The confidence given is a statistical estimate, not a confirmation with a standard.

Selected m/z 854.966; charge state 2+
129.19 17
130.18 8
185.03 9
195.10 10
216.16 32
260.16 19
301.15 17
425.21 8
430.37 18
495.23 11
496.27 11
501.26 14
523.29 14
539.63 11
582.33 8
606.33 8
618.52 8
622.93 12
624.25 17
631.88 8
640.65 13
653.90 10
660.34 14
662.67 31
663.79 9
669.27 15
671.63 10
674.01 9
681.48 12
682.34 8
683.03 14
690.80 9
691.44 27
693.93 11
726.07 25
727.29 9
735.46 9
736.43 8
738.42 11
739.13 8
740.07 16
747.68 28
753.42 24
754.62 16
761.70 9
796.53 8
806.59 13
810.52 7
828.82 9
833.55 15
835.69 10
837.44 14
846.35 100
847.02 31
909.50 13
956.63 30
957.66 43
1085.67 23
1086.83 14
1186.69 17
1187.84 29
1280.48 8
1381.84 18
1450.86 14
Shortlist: {"TNIGHTEPTSGLAGLLK": "almost certain, 99%"}
Modified residues: none; Molecular formula: C74H125N21O25; Cleavages seen: 9 of 16; Measured neutral mass: 1707.917 Da; Residues whose order the peaks leave open: T1-N2, I3-G4, P8-S10, G11-L12, G14-L15, L16-K17
Annotation:
y2: 260.16
y4: 430.37
y5: 501.26
y7: 671.63
y10: 956.63
y11: 1085.67
y12: 1186.69
y13^2: 662.67
y15^2: 747.68
b2: 216.16
b5: 523.29
b6: 624.25
b7: 753.42
y1-18: 129.19
b6-18: 606.33
b7-18: 735.46
a3: 301.15
a5: 495.23
precursor-18^2: 846.35
y11 M+1: 1086.83

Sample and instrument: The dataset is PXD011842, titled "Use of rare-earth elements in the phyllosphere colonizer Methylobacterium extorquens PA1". The specimen is from Methylorubrum extorquens PA1. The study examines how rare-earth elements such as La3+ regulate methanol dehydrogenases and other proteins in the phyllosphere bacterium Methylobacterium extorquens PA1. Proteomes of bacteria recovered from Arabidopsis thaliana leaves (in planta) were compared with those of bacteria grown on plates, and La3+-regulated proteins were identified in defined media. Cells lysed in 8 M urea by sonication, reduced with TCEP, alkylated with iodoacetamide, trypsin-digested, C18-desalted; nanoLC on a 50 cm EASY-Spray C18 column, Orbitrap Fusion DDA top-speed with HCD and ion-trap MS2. Sample conditions: strain: PA1; material: bacterial cells. Digest: trypsin. The instrument in this experiment was Orbitrap Fusion; ions were fragmented by HCD. Fragment tolerance: 0.5 m/z.